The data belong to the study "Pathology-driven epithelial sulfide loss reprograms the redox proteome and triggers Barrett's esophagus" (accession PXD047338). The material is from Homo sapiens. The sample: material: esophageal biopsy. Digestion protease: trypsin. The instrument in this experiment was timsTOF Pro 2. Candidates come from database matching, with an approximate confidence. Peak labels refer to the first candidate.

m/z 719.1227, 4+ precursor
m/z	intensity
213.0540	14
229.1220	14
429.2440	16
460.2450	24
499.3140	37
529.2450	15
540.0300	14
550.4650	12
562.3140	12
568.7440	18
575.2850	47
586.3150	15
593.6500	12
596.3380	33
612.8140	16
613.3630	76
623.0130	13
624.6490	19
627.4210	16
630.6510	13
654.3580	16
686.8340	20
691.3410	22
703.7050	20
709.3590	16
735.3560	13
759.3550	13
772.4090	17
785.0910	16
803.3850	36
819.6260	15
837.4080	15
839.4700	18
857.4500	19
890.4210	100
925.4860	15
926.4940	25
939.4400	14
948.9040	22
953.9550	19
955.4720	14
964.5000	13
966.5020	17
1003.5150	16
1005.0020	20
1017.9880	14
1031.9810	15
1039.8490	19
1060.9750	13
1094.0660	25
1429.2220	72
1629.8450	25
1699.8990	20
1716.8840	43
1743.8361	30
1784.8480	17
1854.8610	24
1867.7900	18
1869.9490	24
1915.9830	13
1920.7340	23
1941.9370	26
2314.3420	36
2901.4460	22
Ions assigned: 890.4210: y8; 613.3630: b6; 575.2850: y5; 1716.8840: y15; 499.3140: b5; 803.3850: y7; 596.3380: b6-NH3; 1629.8450: y14; 460.2450: y4; 686.8340: b12^2; 839.4700: b8; 1003.5150: y9; 1017.9880: y17^2
Putative IDs:
#1 KGISLNPEQW[Trp->Kynurenin]SQLKEQISDIDDAVR (unlikely, 35%)
Precursor neutral mass: 2872.462 Da